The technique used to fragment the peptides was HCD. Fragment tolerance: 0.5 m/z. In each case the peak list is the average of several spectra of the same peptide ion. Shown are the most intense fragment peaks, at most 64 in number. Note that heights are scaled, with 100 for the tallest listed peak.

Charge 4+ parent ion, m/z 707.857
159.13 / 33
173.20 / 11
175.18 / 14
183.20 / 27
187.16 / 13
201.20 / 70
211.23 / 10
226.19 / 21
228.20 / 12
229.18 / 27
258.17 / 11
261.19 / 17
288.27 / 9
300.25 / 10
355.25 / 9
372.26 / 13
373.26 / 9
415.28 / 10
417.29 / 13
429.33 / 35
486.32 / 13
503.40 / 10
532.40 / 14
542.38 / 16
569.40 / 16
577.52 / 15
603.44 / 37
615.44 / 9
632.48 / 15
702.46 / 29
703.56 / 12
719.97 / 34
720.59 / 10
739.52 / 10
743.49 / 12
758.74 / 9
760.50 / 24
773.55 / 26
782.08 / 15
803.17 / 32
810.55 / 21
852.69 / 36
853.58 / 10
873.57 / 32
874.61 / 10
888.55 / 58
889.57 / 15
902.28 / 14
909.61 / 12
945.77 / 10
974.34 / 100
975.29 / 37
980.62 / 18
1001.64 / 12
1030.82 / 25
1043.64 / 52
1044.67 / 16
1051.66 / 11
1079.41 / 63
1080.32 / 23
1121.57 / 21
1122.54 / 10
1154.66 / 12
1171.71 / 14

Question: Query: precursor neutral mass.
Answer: A neutral mass of 2827.399 Da follows from (m/z − 1.00728) × 4.

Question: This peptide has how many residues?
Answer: Length: 27 residues.

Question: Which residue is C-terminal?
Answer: Arginine, symbol R.

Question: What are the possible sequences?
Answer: DLADAWPLGSVVAQGC(cam)HAAVAAVWAHR (0.99)

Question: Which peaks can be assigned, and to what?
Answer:
y1+ 175.18
y4+ 569.40
y6+ 739.52
y7+ 810.55
y8+ 909.61
y9+ 980.62
y10+ 1051.66
y15++ 803.17
y16++ 852.69
y17++ 902.28
y18++ 945.77
y19++ 974.34
y20++ 1030.82
y21++ 1079.41
y21+++ 719.97
y22+++ 782.08
b2+ 229.18
b3+ 300.25
b4+ 415.28
b5+ 486.32
y11-NH3+ 1171.71
b2-H2O+ 211.23
a2+ 201.20
immonium W 159.13

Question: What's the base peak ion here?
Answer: Ion y19++ is the peak at m/z 974.34: the last 19 residues (GSVVAQGCHAAVAAVWAHR), charge 2+.

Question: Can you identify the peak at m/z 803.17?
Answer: It is y15++ at m/z 803.17: the last 15 residues (AQGCHAAVAAVWAHR), charge 2+.

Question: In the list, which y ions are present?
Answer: y1, y4, y6, y7, y8, y9, y10, y15, y16, y17, y18, y19, y20, y21 and y22.

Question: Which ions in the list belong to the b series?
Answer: b2, b3, b4 and b5.